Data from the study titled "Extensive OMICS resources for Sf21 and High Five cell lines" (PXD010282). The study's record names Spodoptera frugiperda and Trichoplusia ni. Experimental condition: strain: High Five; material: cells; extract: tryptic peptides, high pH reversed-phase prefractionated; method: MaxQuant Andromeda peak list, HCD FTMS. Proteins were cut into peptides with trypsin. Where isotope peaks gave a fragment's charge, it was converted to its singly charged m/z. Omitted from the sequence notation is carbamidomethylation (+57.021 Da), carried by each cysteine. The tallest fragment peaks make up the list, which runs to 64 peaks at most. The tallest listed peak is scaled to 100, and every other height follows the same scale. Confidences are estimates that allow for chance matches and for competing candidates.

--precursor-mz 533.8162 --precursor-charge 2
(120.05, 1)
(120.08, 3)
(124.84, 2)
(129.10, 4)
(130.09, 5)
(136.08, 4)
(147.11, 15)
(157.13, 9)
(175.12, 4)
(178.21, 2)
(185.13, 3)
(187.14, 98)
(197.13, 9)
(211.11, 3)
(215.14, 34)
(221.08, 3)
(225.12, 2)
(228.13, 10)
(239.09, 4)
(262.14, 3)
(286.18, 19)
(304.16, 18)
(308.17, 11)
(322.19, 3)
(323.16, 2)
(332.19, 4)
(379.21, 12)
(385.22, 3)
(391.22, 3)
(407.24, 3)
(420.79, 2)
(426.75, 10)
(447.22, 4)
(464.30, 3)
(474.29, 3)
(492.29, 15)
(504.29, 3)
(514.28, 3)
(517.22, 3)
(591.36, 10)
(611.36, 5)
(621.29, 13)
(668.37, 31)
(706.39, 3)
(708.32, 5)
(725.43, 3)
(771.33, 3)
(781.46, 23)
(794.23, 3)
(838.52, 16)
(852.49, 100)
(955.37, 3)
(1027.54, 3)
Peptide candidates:
1) TIAIGHIVDK	99%
Chemical formula: C48H83N13O14 | Mass error: -0.4 ppm | Backbone bonds with an ion: 7 of 9 | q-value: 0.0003 | Order taken from the database: T1-I2, I7-V8
Marked peaks: y1-H2O (129.10) | y1-NH3 (130.09) | y1 (147.11) | internal IA-CO (157.13) | internal IA (185.13) | a2 (187.14) | b2-H2O (197.13) | b2 (215.14) | y2 (262.14) | b3 (286.18) | internal IGH (308.17) | internal AIGH (379.21) | internal GHIV (407.24) | y8(2+) (426.75) | y4 (474.29) | y5 (611.36) | y6 (668.37) | y7 (781.46) | y8 (852.49)